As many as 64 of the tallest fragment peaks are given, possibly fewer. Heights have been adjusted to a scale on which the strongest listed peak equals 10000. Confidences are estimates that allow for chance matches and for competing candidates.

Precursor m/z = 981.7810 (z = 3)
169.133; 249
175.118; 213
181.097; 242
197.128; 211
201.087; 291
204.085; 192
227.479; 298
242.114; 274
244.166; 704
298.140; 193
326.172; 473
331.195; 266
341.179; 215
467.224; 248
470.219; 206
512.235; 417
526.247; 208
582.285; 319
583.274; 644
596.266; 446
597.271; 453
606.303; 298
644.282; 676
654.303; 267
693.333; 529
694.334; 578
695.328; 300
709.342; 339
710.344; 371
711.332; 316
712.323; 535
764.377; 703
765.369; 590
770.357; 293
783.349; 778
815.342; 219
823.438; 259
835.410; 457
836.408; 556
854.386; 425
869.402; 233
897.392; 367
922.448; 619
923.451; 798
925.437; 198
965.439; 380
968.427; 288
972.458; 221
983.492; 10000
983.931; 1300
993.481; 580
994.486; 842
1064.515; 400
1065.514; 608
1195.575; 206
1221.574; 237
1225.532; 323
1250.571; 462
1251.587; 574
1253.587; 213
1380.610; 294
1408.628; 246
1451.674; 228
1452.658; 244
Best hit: EAPVEGEAAEPGSPTAAEGEAASAASSTSSPK (prob. 0.98)
Precursor error: -1.8 ppm | Matched intensity: 29% | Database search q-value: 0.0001 | Protein: Myristoylated alanine-rich C-kinase substrate (MARCKS, P12624) | Location: 105-136 | Order taken from the database: E1-A2, V4-E5, E10-E18, G19-E20, S27-S29, P31-K32
Peaks accounted for: 244.166 y2 | 331.195 y3 | 606.303 y6 | 693.333 y7 | 764.377 y8 | 835.410 y9 | 922.448 y10 | 993.481 y11 | 1064.515 y12 | 1250.571 y14 | 201.087 b2 | 298.140 b3 | 526.247 b5 | 583.274 b6 | 712.323 b7 | 783.349 b8 | 854.386 b9 | 972.458 y22-NH3^2 | 965.439 b10-H2O | 242.114 internal-PGS | 326.172 internal-PVE | 341.179 internal-PTAA | 470.219 internal-PTAAE | 512.235 internal-PVEGE

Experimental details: Source organism: Bos taurus. Conditions of this sample: strain: Holstein; material: rumen epithelium. For digestion, trypsin was used. Instrument and fragmentation method: Q Exactive HF, HCD.